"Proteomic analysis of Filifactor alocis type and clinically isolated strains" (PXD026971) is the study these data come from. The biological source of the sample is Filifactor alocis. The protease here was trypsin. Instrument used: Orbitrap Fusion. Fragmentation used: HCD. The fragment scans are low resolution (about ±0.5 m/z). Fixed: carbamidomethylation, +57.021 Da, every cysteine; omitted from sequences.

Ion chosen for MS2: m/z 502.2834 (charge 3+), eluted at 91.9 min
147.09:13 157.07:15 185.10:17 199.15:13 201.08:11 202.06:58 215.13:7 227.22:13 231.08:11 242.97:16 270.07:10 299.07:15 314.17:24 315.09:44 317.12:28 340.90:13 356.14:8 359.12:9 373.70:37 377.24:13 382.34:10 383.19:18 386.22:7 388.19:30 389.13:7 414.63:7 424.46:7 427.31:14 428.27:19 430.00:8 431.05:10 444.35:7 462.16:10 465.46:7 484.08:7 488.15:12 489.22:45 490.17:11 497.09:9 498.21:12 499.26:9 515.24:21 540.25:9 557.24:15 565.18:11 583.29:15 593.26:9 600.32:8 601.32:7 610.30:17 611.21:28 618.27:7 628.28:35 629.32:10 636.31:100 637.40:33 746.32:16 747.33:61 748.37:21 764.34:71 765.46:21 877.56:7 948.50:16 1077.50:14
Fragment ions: 636.31 y6 | 764.34 y7 | 747.33 y7-NH3 | 202.06 b2 | 489.22 y5 | 315.09 b3 | 373.70 y7-H2O 2+ | 628.28 b6 | 637.40 y6 isotope | 388.19 y4 | 611.21 b6-NH3 | 317.12 y3 | 748.37 y7-NH3 isotope | 765.46 y7 isotope | 428.27 b4 | 383.19 y7 2+ | 610.30 b6-H2O | 746.32 y7-H2O | 948.50 y9 | 557.24 b5 | 1077.50 y10 | 147.09 y1 | 490.17 y5 isotope | 629.32 b6 isotope | 540.25 b5-NH3 | 600.32 a6 | 389.13 y4 isotope | 618.27 y6-H2O | 877.56 y8
Ranking:
1. SNLIEAIQFTAGLK | 99%
PTMs: none
Formula: C68H113N17O21
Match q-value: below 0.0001
From protein: Translation elongation factor G (HMPREF0389_01086, D6GQW0)
Precursor neutral mass: 1503.828 Da
Order not fixed by the main ion series: S1-N2, G12-L13